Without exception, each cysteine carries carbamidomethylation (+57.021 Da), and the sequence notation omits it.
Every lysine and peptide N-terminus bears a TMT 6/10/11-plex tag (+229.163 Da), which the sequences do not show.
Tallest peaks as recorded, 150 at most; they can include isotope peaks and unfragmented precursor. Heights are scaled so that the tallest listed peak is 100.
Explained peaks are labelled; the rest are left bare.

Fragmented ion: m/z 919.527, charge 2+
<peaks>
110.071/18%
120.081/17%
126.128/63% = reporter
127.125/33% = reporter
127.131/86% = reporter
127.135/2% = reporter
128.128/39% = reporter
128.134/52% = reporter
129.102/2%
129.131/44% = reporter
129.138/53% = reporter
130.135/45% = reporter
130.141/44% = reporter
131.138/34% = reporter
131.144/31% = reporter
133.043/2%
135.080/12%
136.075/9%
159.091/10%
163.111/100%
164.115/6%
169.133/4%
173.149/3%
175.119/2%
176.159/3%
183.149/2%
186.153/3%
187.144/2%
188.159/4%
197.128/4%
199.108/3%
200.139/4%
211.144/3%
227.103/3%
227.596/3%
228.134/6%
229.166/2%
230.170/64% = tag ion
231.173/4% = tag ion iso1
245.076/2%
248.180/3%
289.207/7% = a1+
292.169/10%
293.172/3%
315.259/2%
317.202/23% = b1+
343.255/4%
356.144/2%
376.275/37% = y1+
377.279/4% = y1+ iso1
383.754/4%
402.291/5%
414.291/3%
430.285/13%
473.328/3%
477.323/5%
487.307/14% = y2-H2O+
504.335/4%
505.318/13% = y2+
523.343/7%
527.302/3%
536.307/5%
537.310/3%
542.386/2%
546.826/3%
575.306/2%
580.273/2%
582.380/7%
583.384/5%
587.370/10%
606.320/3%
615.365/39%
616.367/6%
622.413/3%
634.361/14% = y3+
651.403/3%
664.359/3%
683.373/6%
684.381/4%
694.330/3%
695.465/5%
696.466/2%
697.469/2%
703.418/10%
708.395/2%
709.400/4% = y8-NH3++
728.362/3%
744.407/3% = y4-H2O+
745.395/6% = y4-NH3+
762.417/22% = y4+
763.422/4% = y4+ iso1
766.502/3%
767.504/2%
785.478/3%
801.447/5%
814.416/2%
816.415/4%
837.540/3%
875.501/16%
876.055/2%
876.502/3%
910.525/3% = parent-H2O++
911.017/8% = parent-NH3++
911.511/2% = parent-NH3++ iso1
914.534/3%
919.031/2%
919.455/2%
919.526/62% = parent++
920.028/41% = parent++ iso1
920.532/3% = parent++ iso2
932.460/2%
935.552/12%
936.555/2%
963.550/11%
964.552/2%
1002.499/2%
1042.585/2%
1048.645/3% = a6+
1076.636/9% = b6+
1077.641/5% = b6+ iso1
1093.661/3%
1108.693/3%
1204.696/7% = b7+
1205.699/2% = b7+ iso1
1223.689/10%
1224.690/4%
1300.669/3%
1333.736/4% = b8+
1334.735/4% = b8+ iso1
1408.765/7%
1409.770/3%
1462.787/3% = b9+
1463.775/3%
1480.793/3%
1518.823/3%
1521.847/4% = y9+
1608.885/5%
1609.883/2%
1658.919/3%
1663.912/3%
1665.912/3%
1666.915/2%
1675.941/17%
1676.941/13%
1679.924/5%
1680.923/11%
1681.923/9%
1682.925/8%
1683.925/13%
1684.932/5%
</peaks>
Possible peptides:
  SSIKDSQEEK, low, 55%
  SISKDSQEEK, very low, 35%
The peaks leave doubt about the order of one residue pair.

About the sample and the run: The specimen is from Mus musculus. Sample details: strain: C57BL/6N; sex: male and female mixed in TMT set. Enzyme used for proteolysis: trypsin. The instrument in this experiment was Orbitrap Exploris 240; ions were fragmented by HCD.